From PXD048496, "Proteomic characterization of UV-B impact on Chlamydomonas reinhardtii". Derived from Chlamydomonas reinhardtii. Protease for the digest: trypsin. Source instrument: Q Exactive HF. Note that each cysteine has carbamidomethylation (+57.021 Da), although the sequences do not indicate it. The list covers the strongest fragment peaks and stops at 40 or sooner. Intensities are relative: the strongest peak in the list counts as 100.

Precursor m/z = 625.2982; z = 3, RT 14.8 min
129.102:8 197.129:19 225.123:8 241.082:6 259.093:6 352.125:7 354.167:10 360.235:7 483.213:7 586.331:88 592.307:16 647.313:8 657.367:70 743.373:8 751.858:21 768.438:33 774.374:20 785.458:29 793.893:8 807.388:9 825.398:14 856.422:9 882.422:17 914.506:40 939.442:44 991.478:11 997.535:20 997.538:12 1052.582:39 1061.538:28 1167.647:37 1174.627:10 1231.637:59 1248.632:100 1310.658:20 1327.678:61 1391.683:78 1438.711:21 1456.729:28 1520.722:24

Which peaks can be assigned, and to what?
197.129 a2 | 225.123 b2 | 241.082 EE-18 internal | 259.093 EE internal | 354.167 b3 | 360.235 y3 | 483.213 b4 | 586.331 y5 | 657.367 y6 | 751.858 y13-18^2 | 768.438 y7-17 | 785.458 y7 | 825.398 y14^2 | 914.506 y8 | 997.538 y9-64 | 1061.538 y9 | 1167.647 y11-64 | 1174.627 y10 | 1231.637 y11 | 1327.678 y12-64 | 1391.683 y12 | 1456.729 y13-64 | 1520.722 y13

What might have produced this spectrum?
[-17.0265]-QLEECGLM[+15.9949]EKAPEKGR (secure, 99%)